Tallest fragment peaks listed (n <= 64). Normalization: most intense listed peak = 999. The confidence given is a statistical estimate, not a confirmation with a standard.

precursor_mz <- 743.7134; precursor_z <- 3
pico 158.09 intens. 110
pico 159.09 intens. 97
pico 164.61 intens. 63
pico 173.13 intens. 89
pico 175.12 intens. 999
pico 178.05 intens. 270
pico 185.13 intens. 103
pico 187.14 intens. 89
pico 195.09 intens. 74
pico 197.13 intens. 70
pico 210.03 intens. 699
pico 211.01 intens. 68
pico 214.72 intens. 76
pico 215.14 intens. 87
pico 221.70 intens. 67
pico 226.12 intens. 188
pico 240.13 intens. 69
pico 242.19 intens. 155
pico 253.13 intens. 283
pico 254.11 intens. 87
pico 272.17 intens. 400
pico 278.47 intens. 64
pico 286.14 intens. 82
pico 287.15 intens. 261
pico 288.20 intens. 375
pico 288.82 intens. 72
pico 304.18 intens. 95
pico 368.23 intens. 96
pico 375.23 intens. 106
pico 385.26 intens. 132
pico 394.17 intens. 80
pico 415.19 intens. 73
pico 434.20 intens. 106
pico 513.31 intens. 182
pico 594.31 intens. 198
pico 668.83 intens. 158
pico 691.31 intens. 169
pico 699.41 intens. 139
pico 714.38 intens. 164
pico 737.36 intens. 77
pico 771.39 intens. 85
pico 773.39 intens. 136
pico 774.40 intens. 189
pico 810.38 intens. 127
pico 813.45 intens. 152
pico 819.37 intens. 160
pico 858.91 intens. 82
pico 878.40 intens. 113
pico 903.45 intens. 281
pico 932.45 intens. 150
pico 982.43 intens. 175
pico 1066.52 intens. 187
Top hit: FREEEQLLQEREEQPLR
ID confidence: near certain
Could also be: nothing close
PTMs: none; Elemental formula: C95H153N29O33; Cleavages seen: 9 of 16; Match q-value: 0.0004; Protein: Trichohyalin (TCHH, Q07283); Species: Homo sapiens; Observed mass: 2228.118 Da; Residues the ladder does not order: F1-R2, L8-R11
Interpreted peaks:
175.12,y(1)
288.20,y(2)
385.26,y(3)
513.31,y(4)
771.39,y(6)
304.18,b(2)
691.31,b(5)
819.37,b(6)
932.45,b(7)
858.91,b(13)(2+)
158.09,y(1)-NH3
368.23,y(3)-NH3
287.15,b(2)-NH3

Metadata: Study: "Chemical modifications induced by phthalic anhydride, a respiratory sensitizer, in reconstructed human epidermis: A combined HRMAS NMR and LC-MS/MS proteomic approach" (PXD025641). Source species: Homo sapiens. The sample: material: reconstructed human epidermis; treatment: phthalic anhydride (13C). Digest: trypsin. Instrument: Q Exactive HF.